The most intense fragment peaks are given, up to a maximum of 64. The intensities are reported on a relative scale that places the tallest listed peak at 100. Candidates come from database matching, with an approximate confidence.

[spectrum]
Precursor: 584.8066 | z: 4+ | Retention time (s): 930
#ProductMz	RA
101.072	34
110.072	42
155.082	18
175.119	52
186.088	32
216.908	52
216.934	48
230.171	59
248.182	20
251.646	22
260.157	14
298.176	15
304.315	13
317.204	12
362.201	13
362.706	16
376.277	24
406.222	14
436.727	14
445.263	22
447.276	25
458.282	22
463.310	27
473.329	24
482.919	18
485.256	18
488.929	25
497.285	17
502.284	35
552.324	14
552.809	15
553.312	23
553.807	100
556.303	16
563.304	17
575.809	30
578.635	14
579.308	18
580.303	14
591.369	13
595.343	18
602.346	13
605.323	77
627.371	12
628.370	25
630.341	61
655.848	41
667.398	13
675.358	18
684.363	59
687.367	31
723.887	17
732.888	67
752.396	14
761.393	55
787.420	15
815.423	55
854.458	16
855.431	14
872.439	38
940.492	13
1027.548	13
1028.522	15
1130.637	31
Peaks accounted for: Imm-Q (101.07) | int GP (155.08) | int QG (186.09) | intact tag (230.17) | b1 (317.20) | y1 (376.28) | b2 (445.26) | y5^2+ (447.28) | y2 (473.33) | b3-NH3 (485.26) | y12^3+ (488.93) | b3 (502.28) | parent-H2O^4+ (580.30) | a4 (602.35) | y9^2+ (605.32) | b4 (630.34) | y10^2+ (655.85) | y11-H2O^2+ (675.36) | y11^2+ (684.36) | b5 (687.37) | y12-H2O^2+ (723.89) | y12^2+ (732.89) | y13-H2O^2+ (752.40) | y13^2+ (761.39) | b6 (815.42) | b7-NH3 (855.43) | b7 (872.44)
Candidates, best first:
1) (+229.16)-SQGQGQGPGTGSGDTYRPK(+229.16) | 0.99
Mods: a TMT 6/10/11-plex tag on the N-terminus and a TMT 6/10/11-plex tag on K19
Calculated mass: 2335.1922 Da
Mass error: +2.2 ppm
Bond coverage: 13 of 18
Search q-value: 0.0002
Observed mass: 2335.197 Da

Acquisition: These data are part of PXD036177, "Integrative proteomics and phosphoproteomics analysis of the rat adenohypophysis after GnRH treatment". The sample was taken from Rattus norvegicus. Conditions of this sample: material: adenohypophysis; multiplexed conditions: negative control and GnRH (gonadorelin) treated. Proteins were proteolysed with trypsin. Precursors were fragmented using HCD; instrument: Q Exactive HF.